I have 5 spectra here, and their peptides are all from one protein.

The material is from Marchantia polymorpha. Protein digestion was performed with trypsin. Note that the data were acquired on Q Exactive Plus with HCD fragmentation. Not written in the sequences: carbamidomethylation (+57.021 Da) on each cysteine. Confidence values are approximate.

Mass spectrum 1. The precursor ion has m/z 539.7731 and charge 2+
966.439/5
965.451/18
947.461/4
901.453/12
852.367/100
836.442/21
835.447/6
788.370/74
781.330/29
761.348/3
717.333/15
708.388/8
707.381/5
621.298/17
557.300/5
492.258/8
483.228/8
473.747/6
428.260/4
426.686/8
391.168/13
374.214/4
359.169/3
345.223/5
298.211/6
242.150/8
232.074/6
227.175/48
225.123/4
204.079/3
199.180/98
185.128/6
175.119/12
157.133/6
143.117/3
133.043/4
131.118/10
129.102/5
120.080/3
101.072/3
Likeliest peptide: ILACEM(ox)GIR - very strong
Peaks accounted for: imm(C(cam)) (133.043) | int. LA-CO (157.133) | y1 (175.119) | int. LA (185.128) | a2 (199.180) | int. AC-CO (204.079) | b2 (227.175) | int. AC (232.074) | b3 (298.211) | y3 (345.223) | y6-CH4SO^2+ (359.169) | y6^2+ (391.168) | y7^2+ (426.686) | y4-CH4SO (428.260) | y8^2+ (483.228) | y4 (492.258) | y5-CH4SO (557.300) | y5 (621.298) | y6-CH4SO (717.333) | y6 (781.330) | y7-CH4SO (788.370) | y7 (852.367) | y8-CH4SO (901.453) | y8 (965.451)

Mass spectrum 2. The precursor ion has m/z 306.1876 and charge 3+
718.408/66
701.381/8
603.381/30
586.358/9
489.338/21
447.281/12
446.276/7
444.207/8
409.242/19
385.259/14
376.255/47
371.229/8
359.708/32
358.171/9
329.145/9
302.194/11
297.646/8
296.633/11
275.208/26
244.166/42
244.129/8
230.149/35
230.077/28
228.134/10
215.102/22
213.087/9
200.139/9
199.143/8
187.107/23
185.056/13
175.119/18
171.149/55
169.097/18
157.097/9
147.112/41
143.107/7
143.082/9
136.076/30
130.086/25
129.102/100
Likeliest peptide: VVDNITKK - very strong
Peaks accounted for: y1-H2O (129.102) | y1-NH3 (130.086) | y1 (147.112) | a2 (171.149) | int. VD-CO (187.107) | b2 (199.143) | int. NI-CO (200.139) | int. VD (215.102) | int. NI (228.134) | int. DN (230.077) | int. TK (230.149) | y2 (275.208) | y5^2+ (302.194) | int. VDN (329.145) | y6^2+ (359.708) | y3 (376.255) | y7^2+ (409.242) | int. DNIT (444.207) | y4 (489.338) | y5-NH3 (586.358) | y5 (603.381) | y6-NH3 (701.381) | y6 (718.408)

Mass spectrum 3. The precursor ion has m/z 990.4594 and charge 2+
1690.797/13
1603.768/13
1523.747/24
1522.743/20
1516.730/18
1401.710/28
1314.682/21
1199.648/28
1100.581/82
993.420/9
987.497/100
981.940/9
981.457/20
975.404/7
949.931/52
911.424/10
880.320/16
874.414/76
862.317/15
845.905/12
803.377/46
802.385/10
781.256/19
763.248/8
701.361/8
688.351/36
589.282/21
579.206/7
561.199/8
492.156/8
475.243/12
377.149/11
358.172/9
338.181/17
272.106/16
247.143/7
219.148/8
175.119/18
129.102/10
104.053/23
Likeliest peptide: ASMSSDSDVILADVNHYR - very strong
Peaks accounted for: imm(M) (104.053) | y1 (175.119) | b3-H2O (272.106) | y2 (338.181) | b4 (377.149) | y3 (475.243) | b6-H2O (561.199) | b6 (579.206) | y4 (589.282) | y5 (688.351) | y12^2+ (701.361) | b8-H2O (763.248) | y14^2+ (802.385) | y6 (803.377) | y15^2+ (845.905) | b9-H2O (862.317) | y7 (874.414) | y16^2+ (911.424) | b10-H2O (975.404) | precursor-H2O^2+ (981.457) | precursor-NH3^2+ (981.940) | y8 (987.497) | b10 (993.420) | y9 (1100.581) | y10 (1199.648) | y11 (1314.682) | y12 (1401.710) | y13 (1516.730) | y14 (1603.768) | y15 (1690.797)

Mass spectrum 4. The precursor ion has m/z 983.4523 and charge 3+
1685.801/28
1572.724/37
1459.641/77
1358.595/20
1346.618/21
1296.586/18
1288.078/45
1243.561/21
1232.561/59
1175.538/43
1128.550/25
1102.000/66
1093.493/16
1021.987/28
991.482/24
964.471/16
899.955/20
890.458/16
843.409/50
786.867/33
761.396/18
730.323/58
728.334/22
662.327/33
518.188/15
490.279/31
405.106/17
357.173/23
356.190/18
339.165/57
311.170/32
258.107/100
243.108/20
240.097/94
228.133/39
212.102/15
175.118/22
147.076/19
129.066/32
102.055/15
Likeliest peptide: EQVQNFCDEILITDDHTEVGDMIAR - very strong
Peaks accounted for: a1 (102.055) | y1 (175.118) | int. QV (228.133) | b2-H2O (240.097) | int. QN (243.108) | b2 (258.107) | b3-H2O (339.165) | int. QVQ (356.190) | b3 (357.173) | int. CDE (405.106) | y4 (490.279) | int. CDEI (518.188) | y6 (662.327) | b6-H2O (728.334) | y13^2+ (730.323) | y7 (761.396) | y14^2+ (786.867) | y15^2+ (843.409) | y16^2+ (899.955) | y17^2+ (964.471) | y9 (991.482) | y18^2+ (1021.987) | y19-NH3^2+ (1093.493) | y19^2+ (1102.000) | y10 (1128.550) | y20^2+ (1175.538) | y21^2+ (1232.561) | y11 (1243.561) | y22-NH3^2+ (1288.078) | y22^2+ (1296.586) | y12 (1358.595) | y13 (1459.641) | y14 (1572.724) | y15 (1685.801)

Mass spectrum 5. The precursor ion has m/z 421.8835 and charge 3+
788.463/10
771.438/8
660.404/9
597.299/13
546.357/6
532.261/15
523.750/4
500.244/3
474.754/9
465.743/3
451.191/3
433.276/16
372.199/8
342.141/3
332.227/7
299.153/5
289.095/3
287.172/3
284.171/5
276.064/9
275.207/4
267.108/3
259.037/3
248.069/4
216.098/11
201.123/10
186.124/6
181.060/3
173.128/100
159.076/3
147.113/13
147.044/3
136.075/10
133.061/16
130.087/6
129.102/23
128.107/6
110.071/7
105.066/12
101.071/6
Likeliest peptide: SIDCQNLTGKK - very strong
Peaks accounted for: imm(Q) (101.071) | y1-H2O (129.102) | y1-NH3 (130.087) | y1 (147.113) | int. TG (159.076) | a2 (173.128) | int. GK (186.124) | b2 (201.123) | int. DC-CO (248.069) | y2 (275.207) | int. DC (276.064) | int. TGK (287.172) | int. CQ (289.095) | y3 (332.227) | y4 (433.276) | y8-H2O^2+ (465.743) | y8^2+ (474.754) | y9-NH3^2+ (523.750) | y9^2+ (532.261) | y5 (546.357) | y6 (660.404) | y7-NH3 (771.438) | y7 (788.463)

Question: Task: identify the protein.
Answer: Light-independent protochlorophyllide reductase subunit B (chlB, P26238).

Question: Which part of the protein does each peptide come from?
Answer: VVDNITKK (73-80), ASMSSDSDVILADVNHYR (111-128), SIDCQNLTGKK (297-307), ILACEMGIR (323-331), EQVQNFCDEILITDDHTEVGDMIAR (348-372).

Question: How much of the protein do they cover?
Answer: Covered: 71 of 513 residues = 14%.